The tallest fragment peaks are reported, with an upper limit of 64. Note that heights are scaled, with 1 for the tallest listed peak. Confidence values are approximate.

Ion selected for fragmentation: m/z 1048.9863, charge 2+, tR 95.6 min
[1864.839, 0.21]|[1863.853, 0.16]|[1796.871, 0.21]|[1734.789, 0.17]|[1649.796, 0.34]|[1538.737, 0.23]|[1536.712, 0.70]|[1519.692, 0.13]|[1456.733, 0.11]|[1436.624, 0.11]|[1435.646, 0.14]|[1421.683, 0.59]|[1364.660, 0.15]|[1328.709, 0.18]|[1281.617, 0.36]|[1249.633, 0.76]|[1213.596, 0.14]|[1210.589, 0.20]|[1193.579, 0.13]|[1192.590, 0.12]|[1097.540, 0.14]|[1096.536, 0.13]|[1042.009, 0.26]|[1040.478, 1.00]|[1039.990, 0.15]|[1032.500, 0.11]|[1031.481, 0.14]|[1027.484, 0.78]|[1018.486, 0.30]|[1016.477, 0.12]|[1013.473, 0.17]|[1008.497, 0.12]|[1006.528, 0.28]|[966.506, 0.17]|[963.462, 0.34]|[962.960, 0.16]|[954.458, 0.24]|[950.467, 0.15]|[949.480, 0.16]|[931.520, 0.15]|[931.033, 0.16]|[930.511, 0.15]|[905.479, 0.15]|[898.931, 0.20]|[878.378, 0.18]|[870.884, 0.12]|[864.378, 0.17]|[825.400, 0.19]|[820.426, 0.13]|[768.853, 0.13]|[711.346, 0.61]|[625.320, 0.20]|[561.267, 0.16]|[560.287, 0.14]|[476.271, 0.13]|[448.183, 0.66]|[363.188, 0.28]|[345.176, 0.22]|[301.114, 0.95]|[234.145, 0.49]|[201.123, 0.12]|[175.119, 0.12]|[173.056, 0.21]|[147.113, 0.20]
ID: [Carbamyl]-EQFLDGDGWTSRWIESK
Chance of being right: 0.99
Other contenders: n/a
Monoisotopic mass: 2095.9599 Da
Mass error: -0.9 ppm
Matched intensity: 61%
Backbone bonds with an ion: 13 of 16
Species: Homo sapiens
Fragment assignments: 147.113: y1 +K, 234.145: y2 +S, 363.188: y3 +E, 476.271: y4 +I, 905.479: y7 +SRW, 1006.528: y8 +T, 1249.633: y10 +GW, 625.320: y10++, 1364.660: y11 +D, 1421.683: y12 +G, 711.346: y12++, 1536.712: y13 +D, 768.853: y13++, 1649.796: y14 +L, 825.400: y14++, 1796.871: y15 +F, 898.931: y15++, 962.960: y16++ +Q, 173.056: b1 +[Carbamyl]-E, 301.114: b2 +Q, 448.183: b3 +F, 561.267: b4 +L, 1734.789: b14, 345.176: y3-H2O, 1519.692: y13-NH3, 954.458: y16-NH3++, 1039.990: precursor-H2O++, 1040.478: precursor-NH3++, 963.462: y16++ isotope

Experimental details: Sampled organism(s): Homo sapiens. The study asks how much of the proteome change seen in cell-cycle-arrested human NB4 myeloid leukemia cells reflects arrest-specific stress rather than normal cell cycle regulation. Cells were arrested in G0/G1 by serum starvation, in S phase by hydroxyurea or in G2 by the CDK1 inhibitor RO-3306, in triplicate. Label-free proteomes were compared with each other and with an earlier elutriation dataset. Experimental condition: strain: NB4; material: cells; medium: RPMI-1640; method: label-free nanoLC-MS/MS, Q Exactive, Top10 HCD. enzyme=trypsin. Peptide fragmentation: HCD.